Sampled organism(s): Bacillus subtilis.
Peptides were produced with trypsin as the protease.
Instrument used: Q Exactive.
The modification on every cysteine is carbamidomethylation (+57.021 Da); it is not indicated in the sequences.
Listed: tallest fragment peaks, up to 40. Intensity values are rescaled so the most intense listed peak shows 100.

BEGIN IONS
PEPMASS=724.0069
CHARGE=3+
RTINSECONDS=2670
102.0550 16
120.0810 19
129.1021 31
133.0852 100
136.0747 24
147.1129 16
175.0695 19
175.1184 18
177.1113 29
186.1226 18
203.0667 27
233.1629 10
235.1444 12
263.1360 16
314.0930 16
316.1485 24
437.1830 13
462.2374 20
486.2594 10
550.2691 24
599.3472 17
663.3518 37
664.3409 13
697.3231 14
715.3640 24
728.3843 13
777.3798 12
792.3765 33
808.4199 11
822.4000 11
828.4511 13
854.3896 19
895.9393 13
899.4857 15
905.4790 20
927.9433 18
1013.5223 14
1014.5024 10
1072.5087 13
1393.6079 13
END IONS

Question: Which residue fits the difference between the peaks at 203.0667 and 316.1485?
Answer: A gap of 113.0818 fits leucine or isoleucine (L/I), residue mass 113.0841.

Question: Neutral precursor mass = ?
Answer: Neutral mass: 2168.999 Da; formula: (m/z − 1.00728) × 3.

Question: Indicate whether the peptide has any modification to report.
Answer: Yes, it has oxidation on M11 and oxidation on M16.

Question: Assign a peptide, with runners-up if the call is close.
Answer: SDIFGKEPDEM(ox)LELIM(ox)DR - 0.99

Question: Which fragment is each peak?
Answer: {"102.0550": "Imm-E", "120.0810": "Imm-F", "175.0695": "a2", "175.1184": "y1", "203.0667": "b2", "316.1485": "b3", "437.1830": "y3", "462.2374": "internal-FGKE", "550.2691": "y4", "663.3518": "y5", "697.3231": "y11(2+)", "777.3798": "b7", "792.3765": "y6", "822.4000": "y14-CH4SO(2+)", "854.3896": "y14(2+)", "895.9393": "y15-CH4SO(2+)", "905.4790": "y7", "927.9433": "y15(2+)", "1393.6079": "y11"}